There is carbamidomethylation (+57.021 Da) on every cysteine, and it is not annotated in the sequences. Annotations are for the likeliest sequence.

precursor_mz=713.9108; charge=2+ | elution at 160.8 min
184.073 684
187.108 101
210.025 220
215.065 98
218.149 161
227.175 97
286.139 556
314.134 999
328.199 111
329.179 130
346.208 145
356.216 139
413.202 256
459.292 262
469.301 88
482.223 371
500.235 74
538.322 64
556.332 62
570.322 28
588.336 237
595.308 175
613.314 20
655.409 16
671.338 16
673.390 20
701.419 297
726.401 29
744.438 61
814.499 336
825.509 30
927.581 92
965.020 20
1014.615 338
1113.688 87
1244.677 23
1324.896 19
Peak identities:
218.149 → y2 +AK
346.208 → y3 +Q
459.292 → y4 +L
588.336 → y5 +E
701.419 → y6 +L
814.499 → y7 +L
927.581 → y8 +I
1014.615 → y9 +S
1113.688 → y10 +V
215.065 → b2 +[Acetyl]-GD
314.134 → b3 +V
413.202 → b4 +V
500.235 → b5 +S
613.314 → b6 +I
726.401 → b7 +L
328.199 → y3-H2O
329.179 → y3-NH3
570.322 → y5-H2O
482.223 → b5-H2O
595.308 → b6-H2O
286.139 → a3
187.108 → internal-VS
227.175 → internal-IL
356.216 → internal-LLE
469.301 → internal-ILLE
Peptide call: [Acetyl]-GDVVSILLELQAK - highly likely, 90%
Modified residues: acetylation on the N-terminus; Molecular formula: C64H111N15O21; Error: -0.6 ppm; Share of listed intensity explained: 81%; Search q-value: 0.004

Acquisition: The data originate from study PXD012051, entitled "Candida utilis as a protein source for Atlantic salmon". Derived from Salmo salar. Experimental condition: material: blood plasma. Enzyme used for proteolysis: trypsin. Mass spectrometer used: Q Exactive.